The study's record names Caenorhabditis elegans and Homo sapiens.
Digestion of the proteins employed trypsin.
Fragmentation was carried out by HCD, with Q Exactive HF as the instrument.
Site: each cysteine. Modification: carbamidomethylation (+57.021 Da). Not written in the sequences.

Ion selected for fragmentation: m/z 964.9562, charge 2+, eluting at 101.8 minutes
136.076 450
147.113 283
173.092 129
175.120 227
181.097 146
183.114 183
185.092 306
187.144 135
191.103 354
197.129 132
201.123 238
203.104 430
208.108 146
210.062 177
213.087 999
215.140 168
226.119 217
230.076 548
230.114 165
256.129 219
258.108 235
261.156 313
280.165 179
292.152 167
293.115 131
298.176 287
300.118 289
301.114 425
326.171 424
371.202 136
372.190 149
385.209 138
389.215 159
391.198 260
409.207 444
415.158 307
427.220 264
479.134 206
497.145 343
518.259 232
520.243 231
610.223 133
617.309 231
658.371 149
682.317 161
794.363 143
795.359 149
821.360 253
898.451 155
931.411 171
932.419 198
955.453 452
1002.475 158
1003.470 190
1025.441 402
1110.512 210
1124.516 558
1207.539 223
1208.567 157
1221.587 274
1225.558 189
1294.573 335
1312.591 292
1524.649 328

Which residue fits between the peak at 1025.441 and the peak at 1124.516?
The spacing comes out at 99.075. That corresponds to valine (V), residue mass 99.068.

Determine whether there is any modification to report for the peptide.
None to report.

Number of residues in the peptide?
It contains 19 residues.

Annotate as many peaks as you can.
173.092 = y2-H2O, 191.103 = y2, 230.076 = b2, 292.152 = y3, 300.118 = internal SPD, 301.114 = b3, 326.171 = internal PDI, 385.209 = internal VTSP, 415.158 = b4, 427.220 = internal PDIT, 617.309 = y6, 821.360 = b8, 1025.441 = b10, 1124.516 = b11, 1207.539 = b12-H2O, 1225.558 = b12, 1294.573 = b13-H2O, 1312.591 = b13, 1524.649 = b15

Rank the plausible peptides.
NDANPATHGFVTSPDITTA
Chance of being right: 0.99

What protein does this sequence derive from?
Probable aconitate hydratase, mitochondrial (aco-2, P34455, Caenorhabditis elegans), residues 477 to 495.

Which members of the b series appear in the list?
b2, b3, b4, b8, b10, b11, b12, b13 and b15.

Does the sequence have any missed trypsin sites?
No missed cleavages.